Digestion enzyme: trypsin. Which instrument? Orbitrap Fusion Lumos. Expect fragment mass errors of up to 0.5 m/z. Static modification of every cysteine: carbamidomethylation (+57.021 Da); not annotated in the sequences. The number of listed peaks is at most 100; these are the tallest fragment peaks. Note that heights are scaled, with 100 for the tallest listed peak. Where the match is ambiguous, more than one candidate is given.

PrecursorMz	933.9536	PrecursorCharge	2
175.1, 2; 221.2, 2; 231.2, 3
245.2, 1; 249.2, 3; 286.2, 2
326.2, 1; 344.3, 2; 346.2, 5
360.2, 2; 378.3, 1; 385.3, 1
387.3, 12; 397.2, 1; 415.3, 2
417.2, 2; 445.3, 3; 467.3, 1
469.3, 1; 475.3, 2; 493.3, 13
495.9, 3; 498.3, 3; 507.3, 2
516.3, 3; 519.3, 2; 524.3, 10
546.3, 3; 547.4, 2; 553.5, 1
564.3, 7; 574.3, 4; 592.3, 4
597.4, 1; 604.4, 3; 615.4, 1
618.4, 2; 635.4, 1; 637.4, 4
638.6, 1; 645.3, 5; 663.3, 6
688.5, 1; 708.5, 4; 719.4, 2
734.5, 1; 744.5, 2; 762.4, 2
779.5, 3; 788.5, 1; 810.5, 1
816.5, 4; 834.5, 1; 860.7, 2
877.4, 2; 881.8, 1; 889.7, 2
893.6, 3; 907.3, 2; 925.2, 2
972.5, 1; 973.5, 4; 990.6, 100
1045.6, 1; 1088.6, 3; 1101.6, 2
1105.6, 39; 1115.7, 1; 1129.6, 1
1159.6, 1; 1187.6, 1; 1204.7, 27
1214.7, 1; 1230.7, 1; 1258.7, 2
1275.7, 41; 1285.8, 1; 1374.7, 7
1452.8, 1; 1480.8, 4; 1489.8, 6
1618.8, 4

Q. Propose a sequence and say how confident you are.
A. FTEDVAVDPNAAIHPDR 99%

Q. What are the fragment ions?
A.
y(1): 175.1
a(2): 221.2
b(2)-18: 231.2
b(2): 249.2
b(3)-18: 360.2
y(3): 387.3
b(4)-18: 475.3
b(4): 493.3
y(9)(2+): 495.9
y(4): 524.3
a(5): 564.3
b(5)-18: 574.3
b(5): 592.3
y(5): 637.4
y(5)+i: 638.6
b(6)-18: 645.3
b(6): 663.3
y(6): 708.5
y(7): 779.5
b(8): 877.4
y(8): 893.6
y(9)-17: 973.5
y(9): 990.6
y(10): 1105.6
b(11): 1159.6
y(11): 1204.7
y(12)-17: 1258.7
y(12): 1275.7
y(13): 1374.7
b(14): 1480.8
y(14): 1489.8
y(15): 1618.8

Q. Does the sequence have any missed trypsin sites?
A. None.

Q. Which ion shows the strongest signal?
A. The ion at m/z 990.6 is y(9), corresponding to the last 9 residues (PNAAIHPDR), charge 1+.